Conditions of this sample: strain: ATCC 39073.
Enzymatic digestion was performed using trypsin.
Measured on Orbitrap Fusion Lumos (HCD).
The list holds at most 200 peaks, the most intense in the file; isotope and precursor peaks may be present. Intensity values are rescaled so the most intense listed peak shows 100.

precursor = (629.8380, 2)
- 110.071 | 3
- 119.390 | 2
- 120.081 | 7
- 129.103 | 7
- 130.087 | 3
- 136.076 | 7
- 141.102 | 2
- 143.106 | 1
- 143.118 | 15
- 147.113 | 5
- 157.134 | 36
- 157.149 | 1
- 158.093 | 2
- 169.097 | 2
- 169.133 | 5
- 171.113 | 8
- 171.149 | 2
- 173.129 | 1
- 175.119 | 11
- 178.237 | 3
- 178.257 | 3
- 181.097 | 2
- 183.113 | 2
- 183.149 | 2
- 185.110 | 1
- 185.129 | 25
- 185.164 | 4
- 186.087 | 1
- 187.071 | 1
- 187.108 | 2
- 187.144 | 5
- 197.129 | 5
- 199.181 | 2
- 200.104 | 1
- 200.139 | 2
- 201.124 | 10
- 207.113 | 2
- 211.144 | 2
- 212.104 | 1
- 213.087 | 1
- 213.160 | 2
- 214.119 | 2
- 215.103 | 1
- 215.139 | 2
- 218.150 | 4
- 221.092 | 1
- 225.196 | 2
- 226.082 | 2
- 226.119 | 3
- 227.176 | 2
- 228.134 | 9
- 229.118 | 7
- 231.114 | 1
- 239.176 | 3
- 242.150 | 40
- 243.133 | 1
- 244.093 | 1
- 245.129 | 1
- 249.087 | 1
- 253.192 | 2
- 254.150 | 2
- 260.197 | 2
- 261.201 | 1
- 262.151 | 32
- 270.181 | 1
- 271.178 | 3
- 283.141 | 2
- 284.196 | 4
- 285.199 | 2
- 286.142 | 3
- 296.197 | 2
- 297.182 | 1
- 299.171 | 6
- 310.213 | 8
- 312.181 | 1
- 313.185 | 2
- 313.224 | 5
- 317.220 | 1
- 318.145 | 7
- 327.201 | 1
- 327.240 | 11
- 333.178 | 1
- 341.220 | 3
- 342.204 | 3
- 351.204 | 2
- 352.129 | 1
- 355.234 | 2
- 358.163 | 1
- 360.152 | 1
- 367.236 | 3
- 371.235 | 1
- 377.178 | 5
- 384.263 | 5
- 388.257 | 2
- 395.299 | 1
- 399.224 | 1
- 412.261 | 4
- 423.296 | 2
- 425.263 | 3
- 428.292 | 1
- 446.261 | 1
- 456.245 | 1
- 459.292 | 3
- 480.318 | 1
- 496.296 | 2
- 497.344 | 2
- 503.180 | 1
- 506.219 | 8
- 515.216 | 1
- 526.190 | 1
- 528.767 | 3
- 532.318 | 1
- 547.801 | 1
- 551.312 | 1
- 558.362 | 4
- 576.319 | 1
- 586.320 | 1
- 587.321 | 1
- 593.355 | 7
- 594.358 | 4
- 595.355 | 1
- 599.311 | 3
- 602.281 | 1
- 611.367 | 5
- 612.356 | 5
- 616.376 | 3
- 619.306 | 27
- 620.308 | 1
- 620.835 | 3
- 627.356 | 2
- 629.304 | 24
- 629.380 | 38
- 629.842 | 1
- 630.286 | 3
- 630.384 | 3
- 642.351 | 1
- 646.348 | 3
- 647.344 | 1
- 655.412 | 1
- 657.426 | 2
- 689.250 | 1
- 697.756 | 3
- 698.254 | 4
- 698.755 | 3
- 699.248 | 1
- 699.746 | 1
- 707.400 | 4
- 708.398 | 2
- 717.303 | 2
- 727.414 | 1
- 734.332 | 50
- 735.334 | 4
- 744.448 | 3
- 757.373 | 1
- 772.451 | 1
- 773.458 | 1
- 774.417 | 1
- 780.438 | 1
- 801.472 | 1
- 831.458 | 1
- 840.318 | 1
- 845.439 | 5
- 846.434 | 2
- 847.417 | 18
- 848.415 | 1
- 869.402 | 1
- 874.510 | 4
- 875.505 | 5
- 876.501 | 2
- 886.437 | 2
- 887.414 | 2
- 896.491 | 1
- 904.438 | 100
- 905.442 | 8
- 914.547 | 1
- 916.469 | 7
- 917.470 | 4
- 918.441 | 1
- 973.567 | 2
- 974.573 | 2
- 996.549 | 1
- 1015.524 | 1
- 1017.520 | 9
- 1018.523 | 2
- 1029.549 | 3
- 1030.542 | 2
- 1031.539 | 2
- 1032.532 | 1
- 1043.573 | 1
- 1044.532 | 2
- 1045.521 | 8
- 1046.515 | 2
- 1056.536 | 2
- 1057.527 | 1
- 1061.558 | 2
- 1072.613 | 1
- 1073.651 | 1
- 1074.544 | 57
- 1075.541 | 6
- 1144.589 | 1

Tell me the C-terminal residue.
Arginine [R].

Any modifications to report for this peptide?
No, nothing to report.

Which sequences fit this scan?
ALGLGIDLEDSR, confident, 99%

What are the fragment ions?
143.12: internal LG-CO; 157.13: a2; 158.09: y1-NH3; 171.11: internal LG; 175.12: y1; 185.13: b2; 201.12: internal ID-CO; 215.14: internal LE-CO; 228.13: internal GLG; 229.12: internal ID; 242.15: b3; 243.13: internal LE; 262.15: y2; 284.20: internal LGL; 285.20: internal LGL iso1; 286.14: internal GID; 327.24: a4; 341.22: internal LGLG; 342.20: internal IDL; 355.23: b4; 358.16: internal DLE; 360.15: y3-NH3; 377.18: y3; 399.22: internal LGID; 506.22: y4; 528.77: y10-H2O++; 602.28: y5-NH3; 619.31: y5; 620.31: y5 iso1; 620.84: parent-H2O++; 717.30: y6-NH3; 734.33: y6; 735.33: y6 iso1; 847.42: y7; 848.42: y7 iso1; 887.41: y8-NH3; 904.44: y8; 905.44: y8 iso1; 1017.52: y9; 1018.52: y9 iso1; 1056.54: y10-H2O; 1074.54: y10; 1075.54: y10 iso1

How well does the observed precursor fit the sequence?
The mass error is +3.9 ppm, as the calculated m/z is 629.8355.

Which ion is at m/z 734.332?
The annotation at m/z 734.332 is y6, which stands for the last 6 residues (DLEDSR), charge 1+.

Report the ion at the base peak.
Identity of m/z 904.438: y8 - the last 8 residues (GIDLEDSR), charge 1+.